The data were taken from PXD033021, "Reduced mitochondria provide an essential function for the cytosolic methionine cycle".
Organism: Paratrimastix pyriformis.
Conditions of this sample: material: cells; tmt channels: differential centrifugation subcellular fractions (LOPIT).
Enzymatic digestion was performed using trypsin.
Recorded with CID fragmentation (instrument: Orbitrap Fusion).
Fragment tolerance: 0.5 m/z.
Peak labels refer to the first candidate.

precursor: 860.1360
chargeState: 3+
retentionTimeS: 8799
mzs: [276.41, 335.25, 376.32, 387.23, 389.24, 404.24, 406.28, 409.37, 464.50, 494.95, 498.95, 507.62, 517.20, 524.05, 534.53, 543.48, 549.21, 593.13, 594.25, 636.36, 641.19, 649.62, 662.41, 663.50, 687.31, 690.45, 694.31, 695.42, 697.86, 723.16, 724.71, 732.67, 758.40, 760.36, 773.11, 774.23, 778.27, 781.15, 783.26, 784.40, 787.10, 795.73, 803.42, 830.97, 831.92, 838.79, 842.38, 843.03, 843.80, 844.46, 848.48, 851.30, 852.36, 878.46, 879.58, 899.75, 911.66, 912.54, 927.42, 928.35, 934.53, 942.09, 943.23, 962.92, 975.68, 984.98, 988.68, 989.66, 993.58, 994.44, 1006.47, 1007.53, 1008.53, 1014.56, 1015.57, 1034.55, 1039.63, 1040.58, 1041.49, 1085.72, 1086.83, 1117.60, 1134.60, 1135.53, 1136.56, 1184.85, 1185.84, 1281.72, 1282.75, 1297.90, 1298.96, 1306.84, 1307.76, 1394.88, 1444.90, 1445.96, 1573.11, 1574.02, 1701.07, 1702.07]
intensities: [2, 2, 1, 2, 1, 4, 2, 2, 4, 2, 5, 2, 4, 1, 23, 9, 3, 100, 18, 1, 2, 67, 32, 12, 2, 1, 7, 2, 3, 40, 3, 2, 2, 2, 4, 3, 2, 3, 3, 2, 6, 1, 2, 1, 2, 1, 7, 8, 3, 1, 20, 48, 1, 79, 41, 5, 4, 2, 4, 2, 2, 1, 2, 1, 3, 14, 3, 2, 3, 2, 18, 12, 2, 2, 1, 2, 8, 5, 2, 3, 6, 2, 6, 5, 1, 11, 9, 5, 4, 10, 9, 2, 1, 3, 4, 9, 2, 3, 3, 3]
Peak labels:
| m/z | ion |
|---|---|
| 409.37 | y3 |
| 694.31 | y6 |
| 878.46 | y8 |
| 1006.47 | y9 |
| 1134.60 | y10 |
| 1281.72 | y11 |
| 697.86 | y12²⁺ |
| 549.21 | b3 |
| 662.41 | b4 |
| 927.42 | b7 |
| 1014.56 | b8 |
| 543.48 | b9²⁺ |
| 1184.85 | b10 |
| 1297.90 | b11 |
| 649.62 | b11²⁺ |
| 1444.90 | b12 |
| 723.16 | b12²⁺ |
| 787.10 | b13²⁺ |
| 1701.07 | b14 |
| 851.30 | b14²⁺ |
| 993.58 | b17²⁺ |
| 593.13 | y5 or b10²⁺ |
| 984.98 | b17-H2O²⁺ or b17-NH3²⁺ |
| 663.50 | b4+i |
| 695.42 | y6+i |
| 879.58 | y8+i |
| 928.35 | b7+i |
| 1007.53 | y9+i |
| 1015.57 | b8+i |
| 1135.53 | y10+i |
| 1185.84 | b10+i |
| 1282.75 | y11+i |
| 1298.96 | b11+i |
| 1702.07 | b14+i |
Proposed sequence: [TMT6plex]-ATFLPPASAVLFQQPSTPSSFR (99%)
Modified residues: a TMT 6/10/11-plex tag on the N-terminus
Chemical formula: C117[13C]4H185N28[15N]O33
Monoisotopic mass: 2577.3794 Da
Precursor mass error: +2.6 ppm
Matched intensity: 71%
Cleavages seen: 13 of 21